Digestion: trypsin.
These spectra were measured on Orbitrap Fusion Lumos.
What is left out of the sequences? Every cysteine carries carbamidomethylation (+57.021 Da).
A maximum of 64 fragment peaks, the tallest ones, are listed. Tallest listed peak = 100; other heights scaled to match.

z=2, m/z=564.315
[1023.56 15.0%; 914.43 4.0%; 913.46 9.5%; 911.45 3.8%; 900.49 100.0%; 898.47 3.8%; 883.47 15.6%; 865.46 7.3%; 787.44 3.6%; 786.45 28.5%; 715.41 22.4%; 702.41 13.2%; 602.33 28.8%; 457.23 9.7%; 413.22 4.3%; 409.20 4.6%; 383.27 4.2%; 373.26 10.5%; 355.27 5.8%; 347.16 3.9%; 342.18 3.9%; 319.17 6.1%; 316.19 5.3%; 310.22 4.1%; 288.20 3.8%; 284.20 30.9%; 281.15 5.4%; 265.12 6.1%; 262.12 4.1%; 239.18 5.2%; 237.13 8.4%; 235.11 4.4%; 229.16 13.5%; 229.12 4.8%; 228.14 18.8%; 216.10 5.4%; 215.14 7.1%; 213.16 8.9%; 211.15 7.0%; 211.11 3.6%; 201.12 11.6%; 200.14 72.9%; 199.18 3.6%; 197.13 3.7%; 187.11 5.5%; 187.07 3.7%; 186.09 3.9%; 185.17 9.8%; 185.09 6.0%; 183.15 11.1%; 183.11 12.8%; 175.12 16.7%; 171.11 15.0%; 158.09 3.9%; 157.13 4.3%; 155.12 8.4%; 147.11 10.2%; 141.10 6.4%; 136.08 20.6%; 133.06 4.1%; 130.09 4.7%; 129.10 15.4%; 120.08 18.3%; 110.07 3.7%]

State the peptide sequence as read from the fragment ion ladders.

With m/z 564.315 and charge 2+, the precursor has a neutral mass of 1126.615 Da.

y ions in order from the C-terminus, measured from water plus a proton (19.018):
y1 175.12: +156.10 = R
y3 373.26: +198.14 = perhaps V + V
y5 602.33: +229.07 = possibly D + N
y6 715.41: +113.08 = L/I
y7 786.45: +71.04 = A
y8 900.49: +114.04 = N
What remains between the final y ion and the whole peptide (MH+)? 227.13 = possibly A + R, or L/I + N, or Q + V

Reading the b ions from the N-terminus, with a proton (1.007) as the start:
b2 228.14: +227.13 = possibly A + R, or L/I + N, or Q + V
b3 342.18: +114.04 = N
b4 413.22: +71.04 = A

Reading, N- to C-terminus: [227.13]NAL[229.07][198.14]R (unresolved stretches are given as masses). L stands for leucine or isoleucine, which have the same mass.

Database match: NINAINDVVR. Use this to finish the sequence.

227.13 = NI (calculated 227.127)
229.07 = ND (calculated 229.070)
198.14 = VV (calculated 198.137)
The peptide's calculated mass is 1126.609 Da.

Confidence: high
Ions assigned: y8 (900.49), a2 (200.14), y5 (602.33), y7 (786.45), y6 (715.41), b2 (228.14), y1 (175.12), y8-NH3 (883.47), y3 (373.26), b4 (413.22), int(NA) (186.09), y1-NH3 (158.09), b3 (342.18), b2-NH3 (211.11)